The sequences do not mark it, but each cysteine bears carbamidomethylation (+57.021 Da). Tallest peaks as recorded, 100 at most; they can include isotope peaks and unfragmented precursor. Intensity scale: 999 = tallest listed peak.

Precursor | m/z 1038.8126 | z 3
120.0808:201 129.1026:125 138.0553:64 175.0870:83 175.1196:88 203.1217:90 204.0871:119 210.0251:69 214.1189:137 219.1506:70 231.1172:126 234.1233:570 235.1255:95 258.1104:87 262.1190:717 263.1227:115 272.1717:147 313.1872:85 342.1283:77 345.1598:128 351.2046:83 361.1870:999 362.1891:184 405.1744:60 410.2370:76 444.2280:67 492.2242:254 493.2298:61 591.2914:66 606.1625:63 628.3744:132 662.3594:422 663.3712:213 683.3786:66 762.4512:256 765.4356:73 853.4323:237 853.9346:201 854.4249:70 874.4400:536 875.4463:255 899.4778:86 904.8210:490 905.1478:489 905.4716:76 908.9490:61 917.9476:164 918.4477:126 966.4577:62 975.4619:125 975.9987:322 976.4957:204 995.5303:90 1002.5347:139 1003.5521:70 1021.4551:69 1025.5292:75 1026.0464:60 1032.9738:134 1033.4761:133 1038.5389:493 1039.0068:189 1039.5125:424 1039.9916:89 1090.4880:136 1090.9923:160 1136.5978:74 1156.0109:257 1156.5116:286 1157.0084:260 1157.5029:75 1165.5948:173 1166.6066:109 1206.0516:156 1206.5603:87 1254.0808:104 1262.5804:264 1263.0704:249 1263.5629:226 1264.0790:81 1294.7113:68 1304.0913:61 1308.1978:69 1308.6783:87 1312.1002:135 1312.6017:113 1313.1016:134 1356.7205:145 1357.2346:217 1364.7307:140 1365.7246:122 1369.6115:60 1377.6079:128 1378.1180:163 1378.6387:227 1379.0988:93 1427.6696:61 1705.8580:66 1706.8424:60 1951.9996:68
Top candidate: NFVMVNVMDDDEPEDAKYKPDGGYIPR (confidence 99%)
Formula: C136H204N34O46S2 | Calculated monoisotopic mass: 3113.4110 Da | Precursor error: +1.6 ppm | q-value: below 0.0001 | Neutral mass: 3113.416 Da
Explained peaks: 120.08 [F immonium]; 175.12 [y1]; 203.12 [int(VM-CO)]; 214.12 [int(VN)]; 231.12 [int(VM)]; 234.12 [a2]; 235.13 [a2 13C]; 262.12 [b2]; 263.12 [b2 13C]; 272.17 [y2]; 313.19 [int(VNV)]; 342.13 [int(DEP)]; 345.16 [int(MVN)]; 361.19 [b3]; 362.19 [b3 13C]; 444.23 [int(VMVN)]; 492.22 [b4]; 493.23 [b4 13C]; 591.29 [b5]; 662.36 [y6]; 853.43 [y15^2]; 853.93 [y15^2 13C]; 874.44 [y8]; 875.45 [y8 13C]; 908.95 [y16-H2O^2]; 917.95 [y16^2]; 918.45 [y16^2 13C]; 966.46 [y17-H2O^2]; 975.46 [y17^2]; 1002.53 [y9]; 1032.97 [y18^2]; 1033.48 [y18^2 13C]; 1090.49 [y19^2]; 1090.99 [y19^2 13C]; 1156.01 [y20^2]; 1156.51 [y20^2 13C]; 1157.01 [y20^2 13C2]; 1157.50 [y20^2 13C3]; 1165.59 [y10]; 1166.61 [y10 13C]; 1262.58 [y22^2]; 1312.10 [y23^2]; 1312.60 [y23^2 13C]; 1313.10 [y23^2 13C2]; 1364.73 [y12]; 1365.72 [y12 13C]; 1377.61 [y24^2]; 1378.12 [y24^2 13C]; 1705.86 [y15]

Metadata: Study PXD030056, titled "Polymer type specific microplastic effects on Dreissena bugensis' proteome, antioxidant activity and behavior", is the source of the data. The sample was obtained from Dreissena rostriformis bugensis. The sample: material: digestive gland. The digesting enzyme was trypsin. Instrument: Q Exactive HF-X.